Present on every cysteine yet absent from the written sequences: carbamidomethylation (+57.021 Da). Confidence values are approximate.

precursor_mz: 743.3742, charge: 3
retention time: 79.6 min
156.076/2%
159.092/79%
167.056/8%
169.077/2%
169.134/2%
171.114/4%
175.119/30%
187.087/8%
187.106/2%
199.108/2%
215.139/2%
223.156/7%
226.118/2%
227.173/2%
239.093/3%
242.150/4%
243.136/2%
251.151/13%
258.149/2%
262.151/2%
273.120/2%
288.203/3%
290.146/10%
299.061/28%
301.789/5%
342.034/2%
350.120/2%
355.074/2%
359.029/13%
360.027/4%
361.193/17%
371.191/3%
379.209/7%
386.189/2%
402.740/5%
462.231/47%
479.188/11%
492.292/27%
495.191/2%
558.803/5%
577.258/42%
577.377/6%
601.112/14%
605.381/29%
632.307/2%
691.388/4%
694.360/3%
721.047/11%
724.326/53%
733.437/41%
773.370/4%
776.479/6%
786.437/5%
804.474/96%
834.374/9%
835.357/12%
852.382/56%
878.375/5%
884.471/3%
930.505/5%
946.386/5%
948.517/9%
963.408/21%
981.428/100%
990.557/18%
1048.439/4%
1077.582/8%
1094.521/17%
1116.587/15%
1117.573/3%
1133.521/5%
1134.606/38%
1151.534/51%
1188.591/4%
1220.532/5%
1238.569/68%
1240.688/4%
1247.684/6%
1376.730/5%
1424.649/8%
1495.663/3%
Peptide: HLQLLQAWSGIEQFDTADR, 0.99
Modifications: none
Molecular formula: C99H150N28O31
Calculated mass: 2227.1022 Da
Bonds covered: 16 of 18
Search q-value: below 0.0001
Protein: Biotin carboxylase (SMACR_09567, A0A8S8ZG96)
Position in protein: 2187-2205
Species: Sordaria macrospora
Order not fixed by the main ion series: H1-L2, T16-A17
Fragment annotation: 981.428 [y8]; 804.474 [b7]; 159.092 [imm W]; 1238.569 [y11]; 852.382 [y7]; 724.326 [y6]; 1151.534 [y10]; 462.231 [y4]; 577.258 [y5]; 733.437 [b6]; 1134.606 [b10]; 175.119 [y1]; 605.381 [b5]; 492.292 [b4]; 963.408 [y8-H2O]; 990.557 [b8]; 1094.521 [y9]; 1116.587 [b10-H2O]; 251.151 [b2]; 835.357 [y7-NH3]; 290.146 [y2]; 834.374 [y7-H2O]; 1077.582 [b9]; 1424.649 [y12]; 379.209 [b3]; 223.156 [a2]; 1247.684 [b11]; 776.479 [a7]; 1376.730 [b12]; 402.740 [b7 2+]; 1133.521 [y10-H2O]; 558.803 [b10-H2O 2+]; 242.150 [LQ internal]; 171.114 [GI internal]; 1117.573 [b10-NH3]; 371.191 [IEQ internal]; 215.139 [IE-CO internal]; 273.120 [y2-NH3]; 243.136 [IE internal]; 227.173 [LL internal]

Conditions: Sample species: Sordaria macrospora. Peptides were produced with trypsin as the protease.